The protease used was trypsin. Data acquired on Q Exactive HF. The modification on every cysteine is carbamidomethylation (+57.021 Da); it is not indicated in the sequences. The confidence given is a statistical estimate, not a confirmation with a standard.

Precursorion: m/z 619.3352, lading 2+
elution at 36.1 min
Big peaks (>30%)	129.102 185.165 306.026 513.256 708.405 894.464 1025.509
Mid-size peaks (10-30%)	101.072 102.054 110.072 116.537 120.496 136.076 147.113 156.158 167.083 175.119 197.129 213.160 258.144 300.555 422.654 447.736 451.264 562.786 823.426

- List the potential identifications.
  LVMADKELYR, 99%

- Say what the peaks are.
  Imm-E (102.05) | Imm-Y (136.08) | y1 (175.12) | a2 (185.17) | b2 (213.16) | int. KE (258.14) | y7++ (447.74) | y3 (451.26) | y8++ (513.26) | y9++ (562.79) | y5 (708.41) | y6 (823.43) | y7 (894.46) | y8 (1025.51)

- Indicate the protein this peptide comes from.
  Negative elongation factor B (NELFB, Q8WX92), residues 130 to 139.

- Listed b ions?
  b2.